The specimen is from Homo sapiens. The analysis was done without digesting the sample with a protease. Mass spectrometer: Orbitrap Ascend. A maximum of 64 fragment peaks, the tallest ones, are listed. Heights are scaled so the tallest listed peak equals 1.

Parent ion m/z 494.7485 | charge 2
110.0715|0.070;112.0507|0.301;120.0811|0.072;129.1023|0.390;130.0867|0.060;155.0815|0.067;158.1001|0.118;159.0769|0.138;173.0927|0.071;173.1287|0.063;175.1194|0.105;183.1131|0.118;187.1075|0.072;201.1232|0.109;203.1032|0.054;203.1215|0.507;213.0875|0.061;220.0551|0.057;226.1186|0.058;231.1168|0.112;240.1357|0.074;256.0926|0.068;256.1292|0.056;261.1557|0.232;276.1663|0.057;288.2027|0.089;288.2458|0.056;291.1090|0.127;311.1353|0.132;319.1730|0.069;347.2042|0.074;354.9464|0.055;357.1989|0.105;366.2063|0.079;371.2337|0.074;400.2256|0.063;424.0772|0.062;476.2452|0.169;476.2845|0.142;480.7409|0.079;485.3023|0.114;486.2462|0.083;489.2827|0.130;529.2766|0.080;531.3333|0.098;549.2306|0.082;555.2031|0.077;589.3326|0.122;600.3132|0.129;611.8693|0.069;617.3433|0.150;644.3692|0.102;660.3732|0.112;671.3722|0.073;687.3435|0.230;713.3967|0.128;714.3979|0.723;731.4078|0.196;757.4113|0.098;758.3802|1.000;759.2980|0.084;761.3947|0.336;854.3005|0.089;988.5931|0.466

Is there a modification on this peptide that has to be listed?
No modification to report.

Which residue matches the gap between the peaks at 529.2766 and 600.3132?
They sit 71.0366 apart, and that matches alanine (A) (residue mass 71.0371).

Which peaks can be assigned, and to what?
175.12 -> y1, 529.28 -> y4, 600.31 -> y5, 687.34 -> y6, 758.38 -> y7, 231.12 -> b2, 203.12 -> a2

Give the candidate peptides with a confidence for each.
MVASAEQPR
Match probability: 0.99